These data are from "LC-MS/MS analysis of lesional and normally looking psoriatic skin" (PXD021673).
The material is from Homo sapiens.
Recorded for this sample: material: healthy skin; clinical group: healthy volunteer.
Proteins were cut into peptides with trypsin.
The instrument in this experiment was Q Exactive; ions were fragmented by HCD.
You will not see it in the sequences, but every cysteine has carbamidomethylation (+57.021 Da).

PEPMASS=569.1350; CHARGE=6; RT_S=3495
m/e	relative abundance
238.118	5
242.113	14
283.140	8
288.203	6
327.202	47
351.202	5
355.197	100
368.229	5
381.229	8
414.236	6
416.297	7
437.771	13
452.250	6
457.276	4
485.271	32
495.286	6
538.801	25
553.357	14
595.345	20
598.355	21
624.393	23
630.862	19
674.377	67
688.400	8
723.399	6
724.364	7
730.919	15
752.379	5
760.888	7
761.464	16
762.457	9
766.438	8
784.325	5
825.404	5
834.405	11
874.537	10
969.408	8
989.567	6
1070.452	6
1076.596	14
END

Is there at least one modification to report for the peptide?
Yes, modified as follows: oxidation on M16.

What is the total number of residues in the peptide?
32 residues.

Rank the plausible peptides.
1. KVADALTNAVAHVDDM(ox)PNALSALSDLHAHKLR (prob. 0.99)

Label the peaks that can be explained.
283.140 -> int. PNA | 288.203 -> y2 | 381.229 -> y6(2+) | 414.236 -> b4 | 416.297 -> y3 | 437.771 -> y7(2+) | 457.276 -> a5 | 485.271 -> b5 | 495.286 -> y8(2+) | 538.801 -> y9(2+) | 553.357 -> y4 | 595.345 -> y10(2+) | 598.355 -> b6 | 624.393 -> y5 | 630.862 -> y11(2+) | 674.377 -> y12(2+) | 730.919 -> y13(2+) | 752.379 -> b15-NH3(2+) | 760.888 -> b15(2+) | 766.438 -> y14(2+) | 825.404 -> b16-H2O(2+) | 834.405 -> b16(2+) | 874.537 -> y7 | 989.567 -> y8 | 1076.596 -> y9

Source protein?
Hemoglobin subunit alpha (HBA1, P69905), residues 62 to 93.

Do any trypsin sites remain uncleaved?
The sequence shows 2: after K1 and K30.

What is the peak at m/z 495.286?
The peak at m/z 495.286 belongs to y8(2+), i.e. the last 8 residues (DLHAHKLR), charge 2+.